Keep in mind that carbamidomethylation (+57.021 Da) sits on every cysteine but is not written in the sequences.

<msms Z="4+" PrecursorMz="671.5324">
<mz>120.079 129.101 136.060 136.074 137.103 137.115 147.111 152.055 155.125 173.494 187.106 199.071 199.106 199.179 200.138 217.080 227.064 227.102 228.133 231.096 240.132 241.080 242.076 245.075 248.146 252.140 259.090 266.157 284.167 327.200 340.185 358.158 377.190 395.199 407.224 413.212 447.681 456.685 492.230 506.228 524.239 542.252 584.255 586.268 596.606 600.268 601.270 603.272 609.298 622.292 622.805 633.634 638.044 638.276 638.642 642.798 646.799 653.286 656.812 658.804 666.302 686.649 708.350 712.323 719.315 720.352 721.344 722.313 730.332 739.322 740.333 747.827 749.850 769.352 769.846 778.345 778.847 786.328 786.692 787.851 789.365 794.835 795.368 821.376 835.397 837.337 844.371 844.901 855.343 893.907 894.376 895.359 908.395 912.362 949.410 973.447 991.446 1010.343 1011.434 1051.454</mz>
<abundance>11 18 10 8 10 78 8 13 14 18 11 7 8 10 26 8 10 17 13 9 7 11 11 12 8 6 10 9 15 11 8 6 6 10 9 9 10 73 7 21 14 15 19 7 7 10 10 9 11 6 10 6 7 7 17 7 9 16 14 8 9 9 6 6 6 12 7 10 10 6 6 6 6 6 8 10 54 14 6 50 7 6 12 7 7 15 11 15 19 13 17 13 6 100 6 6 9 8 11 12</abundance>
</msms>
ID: EEK[Label:13C(6)15N(2)]ESEDK[Label:13C(6)15N(2)]PEIEDVGS[Phospho]DEEEEK[Label:13C(6)15N(2)] - firm, 99%
PTMs: a heavy SILAC label on K3, a heavy SILAC label on K8, phosphorylation on S16 and a heavy SILAC label on K22 | Molecular formula: C86[13C]18H164N19[15N]6O54P | Matched intensity: 58% | Backbone bonds with an ion: 14 of 21 | Measured neutral mass: 2682.100 Da | Order not fixed by the main ion series: S5-E6, P9-E12, G15-S16, D17-E18
Explained peaks: y(1)-18 = 137.115 | y(1) = 155.125 | int. ES-18 = 199.071 | int. PE-28 = 199.106 | int. ES = 217.080 | int. ED-18 = 227.064 | int. PE = 227.102 | a(2) = 231.096 | b(2)-18 = 241.080 | int. ED = 245.075 | int. DK[Label:13C(6)15N(2)] = 252.140 | b(2) = 259.090 | y(2)-18 = 266.157 | y(2) = 284.167 | int. PEI = 340.185 | int. IED = 358.158 | b(3)-18 = 377.190 | b(3) = 395.199 | y(3) = 413.212 | y(8)-98^2 = 456.685 | b(4)-18 = 506.228 | b(4) = 524.239 | y(4) = 542.252 | int. PEIED = 584.255 | b(10)-18^2 = 600.268 | y(5)-18 = 653.286 | b(11)-18^2 = 656.812 | a(6) = 712.323 | b(12)-18^2 = 721.344 | b(6)-18 = 722.313 | b(12)^2 = 730.332 | b(6) = 740.333 | b(13)-18^2 = 778.847 | y(6) = 786.328 | b(13)^2 = 787.851 | b(7)-18 = 837.337 | b(7) = 855.343 | y(8)-98 = 912.362 | b(16)^2 = 949.410 | b(8)-18 = 973.447 | b(8) = 991.446 | y(8) = 1010.343 | y(9)-98 = 1011.434

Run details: Sample species: Homo sapiens. Instrument used: Orbitrap Fusion.